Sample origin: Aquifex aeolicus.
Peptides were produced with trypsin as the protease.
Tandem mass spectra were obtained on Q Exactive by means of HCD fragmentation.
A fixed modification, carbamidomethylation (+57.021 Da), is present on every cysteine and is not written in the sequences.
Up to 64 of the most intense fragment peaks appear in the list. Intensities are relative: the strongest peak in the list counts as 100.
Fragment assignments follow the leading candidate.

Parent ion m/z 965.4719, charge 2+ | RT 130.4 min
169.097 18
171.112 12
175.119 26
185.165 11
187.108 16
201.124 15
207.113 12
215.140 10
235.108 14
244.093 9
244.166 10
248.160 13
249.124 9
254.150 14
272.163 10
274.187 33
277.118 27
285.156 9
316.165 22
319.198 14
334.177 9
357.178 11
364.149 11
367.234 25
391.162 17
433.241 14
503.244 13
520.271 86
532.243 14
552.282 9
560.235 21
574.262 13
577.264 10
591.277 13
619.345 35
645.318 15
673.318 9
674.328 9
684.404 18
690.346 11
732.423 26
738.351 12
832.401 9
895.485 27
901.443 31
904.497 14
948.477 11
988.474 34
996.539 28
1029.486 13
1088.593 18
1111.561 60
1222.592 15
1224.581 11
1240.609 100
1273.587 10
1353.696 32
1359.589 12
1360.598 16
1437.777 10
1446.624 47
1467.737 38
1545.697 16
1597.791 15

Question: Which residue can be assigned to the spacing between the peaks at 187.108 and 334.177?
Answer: Gap: 147.069 | Match: phenylalanine (F) | Residue mass: 147.068

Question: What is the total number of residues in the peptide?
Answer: 17 amino acid residues.

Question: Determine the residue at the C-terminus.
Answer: Residue: lysine (K).

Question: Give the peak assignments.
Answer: {"248.160": "y2", "319.198": "y3", "433.241": "y4", "520.271": "y5", "619.345": "y6", "732.423": "y7", "895.485": "y8", "996.539": "y9", "1111.561": "y10", "1240.609": "y11", "1353.696": "y12", "1467.737": "y13", "187.108": "b2", "334.177": "b3", "577.264": "b5", "690.346": "b6", "503.244": "y5-NH3", "1222.592": "y11-H2O", "169.097": "b2-H2O", "316.165": "b3-H2O", "560.235": "b5-NH3", "673.318": "b6-NH3", "207.113": "int. SF-CO", "235.108": "int. SF", "244.093": "int. EN", "249.124": "int. FE-CO", "277.118": "int. FE", "357.178": "int. ENL", "364.149": "int. SFE", "391.162": "int. FEN"}

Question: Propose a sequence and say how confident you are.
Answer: VSFENLEDTYLVSNATK
How sure: 0.99
Runners-up: none close

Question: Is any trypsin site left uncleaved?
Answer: No missed sites.

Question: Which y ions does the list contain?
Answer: y2, y3, y4, y5, y6, y7, y8, y9, y10, y11, y12 and y13.

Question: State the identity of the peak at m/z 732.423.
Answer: The peak at m/z 732.423 is y7: the last 7 residues (LVSNATK), charge 1+.

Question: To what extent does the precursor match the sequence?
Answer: Calc. m/z 965.4756, error -3.9 ppm.